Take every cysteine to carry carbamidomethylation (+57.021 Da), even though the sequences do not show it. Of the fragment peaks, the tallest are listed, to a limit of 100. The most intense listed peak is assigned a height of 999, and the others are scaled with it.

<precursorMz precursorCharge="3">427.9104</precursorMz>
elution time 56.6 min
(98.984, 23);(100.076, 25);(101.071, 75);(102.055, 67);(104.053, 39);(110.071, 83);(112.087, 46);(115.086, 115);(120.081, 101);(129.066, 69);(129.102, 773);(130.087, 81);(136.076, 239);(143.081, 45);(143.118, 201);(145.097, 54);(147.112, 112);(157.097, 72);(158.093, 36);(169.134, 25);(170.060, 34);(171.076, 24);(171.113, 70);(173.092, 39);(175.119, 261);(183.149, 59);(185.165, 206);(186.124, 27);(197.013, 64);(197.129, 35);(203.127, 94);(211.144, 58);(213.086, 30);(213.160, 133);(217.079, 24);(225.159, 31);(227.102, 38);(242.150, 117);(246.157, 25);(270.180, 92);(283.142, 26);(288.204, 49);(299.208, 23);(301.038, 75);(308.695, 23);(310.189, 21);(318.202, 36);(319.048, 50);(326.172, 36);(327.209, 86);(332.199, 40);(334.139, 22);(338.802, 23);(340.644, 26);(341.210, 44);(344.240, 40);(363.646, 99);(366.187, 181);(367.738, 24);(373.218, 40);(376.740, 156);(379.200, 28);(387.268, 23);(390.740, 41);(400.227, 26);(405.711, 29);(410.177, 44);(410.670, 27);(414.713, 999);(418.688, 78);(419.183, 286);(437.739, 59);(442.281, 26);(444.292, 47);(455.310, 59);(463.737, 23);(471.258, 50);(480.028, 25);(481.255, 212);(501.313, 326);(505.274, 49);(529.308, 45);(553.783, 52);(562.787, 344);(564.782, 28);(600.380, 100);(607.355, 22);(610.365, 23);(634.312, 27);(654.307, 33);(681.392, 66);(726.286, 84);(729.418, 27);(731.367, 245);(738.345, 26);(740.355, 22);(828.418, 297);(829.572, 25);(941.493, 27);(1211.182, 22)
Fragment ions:
- 101.071: a2
- 102.055: immonium E
- 112.087: immonium R-NH3
- 129.066: b2
- 158.093: y1-NH3
- 175.119: y1
- 242.150: b3
- 270.180: GLV internal
- 366.187: y6 2+
- 405.711: y7-H2O 2+
- 414.713: y7 2+
- 471.258: y8 2+
- 505.274: y4
- 634.312: y5
- 654.307: PPEKSD internal
- 731.367: y6
- 828.418: y7
Call: AGLVIPPEKSDR
Assignment confidence: 99%
Formula: C56H96N16O18
Theoretical neutral mass: 1280.7089 Da
Precursor error: +0.4 ppm
Matched intensity: 30%
Bonds covered: 8 of 11
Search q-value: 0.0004
Protein's organism: Homo sapiens
Stretches of unproven order: A1-G2, K9-D11
Another precursor seems to contribute: GLRKPEVGGVIR/3 at m/z 427.60, with b2 171.113, y2 288.204, y3 387.268, y4 444.292, b4 455.310, y5 501.313, y6 600.380

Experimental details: The study covers Homo sapiens and Mus musculus. Proteins were digested with trypsin. Measurements were performed with Q Exactive as the instrument.